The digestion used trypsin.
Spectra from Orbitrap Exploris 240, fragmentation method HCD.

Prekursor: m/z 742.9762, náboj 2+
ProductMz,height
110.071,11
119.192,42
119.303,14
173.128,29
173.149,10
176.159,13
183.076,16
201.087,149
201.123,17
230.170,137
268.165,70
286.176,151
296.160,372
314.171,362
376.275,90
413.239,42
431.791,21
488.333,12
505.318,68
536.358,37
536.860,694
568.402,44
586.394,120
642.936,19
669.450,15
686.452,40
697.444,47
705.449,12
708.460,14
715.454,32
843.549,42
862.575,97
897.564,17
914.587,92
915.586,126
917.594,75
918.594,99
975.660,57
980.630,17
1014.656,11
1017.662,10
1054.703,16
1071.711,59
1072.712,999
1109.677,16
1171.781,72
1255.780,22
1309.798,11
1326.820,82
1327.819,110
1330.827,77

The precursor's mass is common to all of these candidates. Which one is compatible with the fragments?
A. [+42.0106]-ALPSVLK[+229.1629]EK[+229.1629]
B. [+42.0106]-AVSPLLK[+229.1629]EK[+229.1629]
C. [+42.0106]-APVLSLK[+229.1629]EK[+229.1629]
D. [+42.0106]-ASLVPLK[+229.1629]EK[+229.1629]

[+42.0106]-ASLVPLK[+229.1629]EK[+229.1629], candidate D. In terms of matched b and y ions, the counts are 8 for A, 8 for B, 8 for C and 16 for D.

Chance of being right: 99%
Peak identities:
173.128,internal-SL-28
183.076,b2-18
201.087,b2
201.123,internal-SL
230.170,whole tag
286.176,a3
296.160,b3-18
314.171,b3
376.275,y1
413.239,b4
488.333,y4^2
505.318,y2
536.860,y5^2
568.402,internal-PLK[+229.1629]
586.394,y6^2
642.936,y7^2
686.452,y8^2
697.444,internal-PLK[+229.1629]E
862.575,y3
975.660,y4
980.630,b7
1054.703,y5-18
1072.712,y5
1109.677,b8
1171.781,y6